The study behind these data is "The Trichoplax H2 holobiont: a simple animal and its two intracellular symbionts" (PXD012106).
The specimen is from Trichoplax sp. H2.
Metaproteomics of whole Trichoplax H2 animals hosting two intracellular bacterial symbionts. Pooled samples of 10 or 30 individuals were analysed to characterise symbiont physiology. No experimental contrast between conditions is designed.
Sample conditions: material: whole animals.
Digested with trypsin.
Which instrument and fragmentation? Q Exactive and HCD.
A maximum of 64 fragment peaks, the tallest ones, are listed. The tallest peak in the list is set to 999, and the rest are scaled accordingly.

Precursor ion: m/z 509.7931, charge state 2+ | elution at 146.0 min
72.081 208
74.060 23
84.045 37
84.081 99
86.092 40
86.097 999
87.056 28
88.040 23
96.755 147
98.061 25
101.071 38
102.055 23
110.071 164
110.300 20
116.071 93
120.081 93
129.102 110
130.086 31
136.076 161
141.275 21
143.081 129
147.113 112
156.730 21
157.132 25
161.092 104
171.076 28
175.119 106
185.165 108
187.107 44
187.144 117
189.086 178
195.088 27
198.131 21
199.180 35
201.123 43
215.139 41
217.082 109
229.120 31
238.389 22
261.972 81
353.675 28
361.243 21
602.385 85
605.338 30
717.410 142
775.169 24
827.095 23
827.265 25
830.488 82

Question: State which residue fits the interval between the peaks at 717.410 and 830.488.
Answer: Gap: 113.078 | Match: leucine or isoleucine (L/I) | Residue mass: 113.084

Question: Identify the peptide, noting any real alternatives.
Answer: STIDLQTLK
Probability correct: 0.99
Alternatives: -

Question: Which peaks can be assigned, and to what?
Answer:
74.060,Imm-T
84.045,Imm-Q-NH3
84.081,Imm-K-NH3
86.097,Imm-L/I
88.040,Imm-D
101.071,Imm-Q
129.102,y1-H2O
130.086,y1-NH3
147.113,y1
161.092,a2
171.076,b2-H2O
187.144,TI-CO internal
189.086,b2
201.123,ID-CO internal
215.139,TI internal
229.120,ID internal
361.243,y3
602.385,y5
717.410,y6
830.488,y7

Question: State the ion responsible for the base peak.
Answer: The peak at m/z 86.097 belongs to Imm-L/I, i.e. the immonium ion of leucine or isoleucine.

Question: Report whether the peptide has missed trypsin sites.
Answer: Missed sites: 0.

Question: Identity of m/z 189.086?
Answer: What appears at m/z 189.086 is b2, namely the first 2 residues (ST), charge 1+.